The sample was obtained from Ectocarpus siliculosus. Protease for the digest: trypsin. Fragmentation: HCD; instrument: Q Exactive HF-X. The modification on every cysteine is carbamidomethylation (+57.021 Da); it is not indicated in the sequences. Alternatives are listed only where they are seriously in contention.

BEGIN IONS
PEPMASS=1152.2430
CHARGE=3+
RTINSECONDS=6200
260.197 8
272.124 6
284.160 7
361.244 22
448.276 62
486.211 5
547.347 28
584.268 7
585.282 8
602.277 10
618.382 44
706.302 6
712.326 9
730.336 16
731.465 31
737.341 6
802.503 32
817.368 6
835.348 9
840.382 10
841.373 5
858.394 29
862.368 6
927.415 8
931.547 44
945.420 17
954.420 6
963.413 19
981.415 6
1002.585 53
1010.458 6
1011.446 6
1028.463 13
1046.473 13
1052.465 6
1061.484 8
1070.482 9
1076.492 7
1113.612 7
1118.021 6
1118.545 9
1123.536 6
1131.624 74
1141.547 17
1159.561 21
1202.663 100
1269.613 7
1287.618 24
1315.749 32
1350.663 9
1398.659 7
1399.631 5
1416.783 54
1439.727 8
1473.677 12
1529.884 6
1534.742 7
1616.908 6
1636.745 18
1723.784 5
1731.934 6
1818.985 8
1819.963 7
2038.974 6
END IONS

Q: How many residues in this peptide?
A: The peptide is 35 residues long.

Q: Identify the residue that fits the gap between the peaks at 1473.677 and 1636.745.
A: Observed difference: 163.068. Matching residue: tyrosine (Y). Residue mass: 163.063.

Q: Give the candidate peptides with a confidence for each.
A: AIGSGSEGAQSTLQEGYSDSLTLAEAEALAVSTLK
ID confidence: high

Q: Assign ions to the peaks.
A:
y(12): 1202.663
y(11): 1131.624
y(4): 448.276
y(14): 1416.783
y(10): 1002.585
y(9): 931.547
y(6): 618.382
y(13): 1315.749
y(8): 802.503
y(7): 731.465
b(10): 858.394
y(5): 547.347
b(14): 1287.618
y(3): 361.244
b(13): 1159.561
b(17): 1636.745
b(13)-18: 1141.547
b(11): 945.420
b(9): 730.336
b(12): 1046.473
b(12)-18: 1028.463
b(16): 1473.677
b(7): 602.277
b(10)-18: 840.382
b(9)-18: 712.326
b(11)-18: 927.415
y(2): 260.197
y(11)-18: 1113.612
b(15)-18: 1398.659
b(7)-18: 584.268
b(14)-18: 1269.613
int AEA: 272.124
y(15): 1529.884
y(16): 1616.908
y(17): 1731.934
b(18): 1723.784
b(10)-17: 841.373
b(15)-17: 1399.631

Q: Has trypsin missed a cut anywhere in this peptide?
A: Zero.

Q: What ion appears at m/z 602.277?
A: m/z 602.277 is due to b(7), that is, the first 7 residues (AIGSGSE), charge 1+.

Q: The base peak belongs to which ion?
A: You are looking at y(12) at m/z 1202.663, which corresponds to the last 12 residues (AEAEALAVSTLK), charge 1+.

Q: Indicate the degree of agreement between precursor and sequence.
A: We calculate m/z 1152.2406, so the error is +2.1 ppm.